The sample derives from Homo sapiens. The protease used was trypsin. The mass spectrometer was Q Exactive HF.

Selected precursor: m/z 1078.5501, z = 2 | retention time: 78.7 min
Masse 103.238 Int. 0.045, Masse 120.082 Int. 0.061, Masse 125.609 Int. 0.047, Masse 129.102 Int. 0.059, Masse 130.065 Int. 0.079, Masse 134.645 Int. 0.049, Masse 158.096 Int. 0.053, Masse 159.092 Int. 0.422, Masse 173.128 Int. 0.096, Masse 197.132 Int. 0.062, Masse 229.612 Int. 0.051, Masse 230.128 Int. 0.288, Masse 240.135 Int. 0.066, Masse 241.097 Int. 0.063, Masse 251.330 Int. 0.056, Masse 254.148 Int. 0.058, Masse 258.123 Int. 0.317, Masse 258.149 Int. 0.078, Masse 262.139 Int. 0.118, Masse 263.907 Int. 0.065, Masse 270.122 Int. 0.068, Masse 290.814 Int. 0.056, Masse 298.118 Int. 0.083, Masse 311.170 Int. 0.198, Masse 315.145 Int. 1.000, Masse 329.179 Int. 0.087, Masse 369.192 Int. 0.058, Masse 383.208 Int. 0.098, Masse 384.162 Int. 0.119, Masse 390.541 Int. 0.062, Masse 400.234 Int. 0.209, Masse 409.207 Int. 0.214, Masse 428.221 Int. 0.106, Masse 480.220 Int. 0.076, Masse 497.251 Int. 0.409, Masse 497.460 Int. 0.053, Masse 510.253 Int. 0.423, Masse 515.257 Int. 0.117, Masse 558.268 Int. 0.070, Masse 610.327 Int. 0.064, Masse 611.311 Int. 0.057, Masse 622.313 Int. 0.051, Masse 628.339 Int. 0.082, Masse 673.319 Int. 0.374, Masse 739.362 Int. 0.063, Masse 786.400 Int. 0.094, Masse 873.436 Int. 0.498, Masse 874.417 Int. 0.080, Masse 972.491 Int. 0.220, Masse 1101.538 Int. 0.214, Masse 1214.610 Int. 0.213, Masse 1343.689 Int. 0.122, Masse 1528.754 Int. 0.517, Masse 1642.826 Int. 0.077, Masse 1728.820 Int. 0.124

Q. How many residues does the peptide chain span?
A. 19 residues in total.

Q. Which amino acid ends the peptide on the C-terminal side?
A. It is lysine (K).

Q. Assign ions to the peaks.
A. [(262.14, "y2"), (409.21, "y3"), (510.25, "y4"), (673.32, "y5"), (786.40, "y6"), (873.44, "y7"), (972.49, "y8"), (1101.54, "y9"), (1214.61, "y10"), (1343.69, "y11"), (1528.75, "y13"), (258.12, "b2"), (315.15, "b3"), (428.22, "b4"), (515.26, "b5"), (628.34, "b6"), (129.10, "y1-H2O"), (497.25, "b5-H2O"), (610.33, "b6-H2O"), (230.13, "a2"), (400.23, "a4"), (329.18, "int. AGLS"), (120.08, "imm F"), (159.09, "imm W")]

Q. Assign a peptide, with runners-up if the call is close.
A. WAGLSIGQEIEVSLYTFDK
Chance of being right: 99%